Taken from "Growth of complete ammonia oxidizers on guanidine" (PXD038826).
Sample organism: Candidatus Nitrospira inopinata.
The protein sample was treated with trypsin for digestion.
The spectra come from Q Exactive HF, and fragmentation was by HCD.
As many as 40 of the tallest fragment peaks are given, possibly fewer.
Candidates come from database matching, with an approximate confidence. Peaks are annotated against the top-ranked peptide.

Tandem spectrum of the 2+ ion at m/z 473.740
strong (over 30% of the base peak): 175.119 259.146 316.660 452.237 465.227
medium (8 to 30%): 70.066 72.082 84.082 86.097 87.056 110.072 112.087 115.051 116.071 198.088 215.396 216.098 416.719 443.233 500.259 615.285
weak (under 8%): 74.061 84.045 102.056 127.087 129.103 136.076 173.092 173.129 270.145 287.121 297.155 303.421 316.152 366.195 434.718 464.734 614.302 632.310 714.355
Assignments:
y1 175.119
y4++ 259.146
y5 632.310
y5++ 316.660
y6++ 366.195
y7++ 416.719
b1 115.051
b2 216.098
y3-NH3 443.233
y4-NH3 500.259
y5-H2O 614.302
y5-NH3 615.285
y6-NH3 714.355
b2-H2O 198.088
b3-H2O 297.155
a1 87.056
parent-H2O++ 464.734
parent-NH3++ 465.227
int TVD 316.152
imm V 72.082
imm T 74.061
imm E-H2O 84.045
imm E 102.056
imm R-NH3 112.087
Peptide call: (+43.01)-ATVDGRER [very likely, 90%]
Chemical formula: C36H63N15O15; Backbone bonds with an ion: 5 of 7; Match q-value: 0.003; Source protein: CRISPR-associated protein Csb1 (csb, A0A0S4KVR9); Protein's organism: Candidatus Nitrospira; Stretches of unproven order: G5-E7